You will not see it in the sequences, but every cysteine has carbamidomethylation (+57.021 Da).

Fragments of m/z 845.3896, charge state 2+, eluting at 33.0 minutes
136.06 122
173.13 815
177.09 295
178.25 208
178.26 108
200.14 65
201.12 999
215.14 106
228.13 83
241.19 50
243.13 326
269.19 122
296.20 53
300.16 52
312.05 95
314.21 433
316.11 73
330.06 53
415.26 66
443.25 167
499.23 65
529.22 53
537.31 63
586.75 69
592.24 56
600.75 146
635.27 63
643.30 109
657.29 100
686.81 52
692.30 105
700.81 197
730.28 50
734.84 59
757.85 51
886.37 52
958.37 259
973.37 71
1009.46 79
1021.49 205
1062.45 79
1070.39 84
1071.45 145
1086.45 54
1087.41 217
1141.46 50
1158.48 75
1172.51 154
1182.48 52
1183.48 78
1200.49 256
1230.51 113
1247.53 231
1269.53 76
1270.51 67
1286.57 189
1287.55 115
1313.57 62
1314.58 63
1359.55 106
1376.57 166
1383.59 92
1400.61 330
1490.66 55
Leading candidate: SLLEGQEDHYNNLSA - 0.99
Formula: C71H108N20O28 | Mass error: +0.3 ppm | Explained intensity: 59% | Cleavages seen: 8 of 14 | Source protein: Keratin, type I cytoskeletal 19 (KRT19, P08727) | Organism: Homo sapiens | Termini: one end was not made by the enzyme
Matched peaks: 173.13: a2, 177.09: y2, 200.14: int(NL-CO), 201.12: b2, 215.14: int(LE-CO), 228.13: int(NL), 243.13: int(LE), 296.20: b3-H2O, 300.16: int(LEG), 314.21: b3, 415.26: a4, 443.25: b4, 529.22: int(HYNN), 635.27: b11-NH3++, 692.30: b12-NH3++, 700.81: b12++, 1009.46: b9, 1062.45: y9, 1230.51: y11-NH3, 1247.53: y11, 1269.53: b11-NH3, 1286.57: b11, 1359.55: y12-NH3, 1376.57: y12, 1383.59: b12-NH3, 1400.61: b12

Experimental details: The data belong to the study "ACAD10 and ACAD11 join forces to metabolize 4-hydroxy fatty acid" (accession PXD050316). Derived from Homo sapiens. The sample: material: cell lysate affinity pull-down; extract: anti-HA pull-down. Digestion: trypsin. Setup: Orbitrap Fusion Lumos, HCD.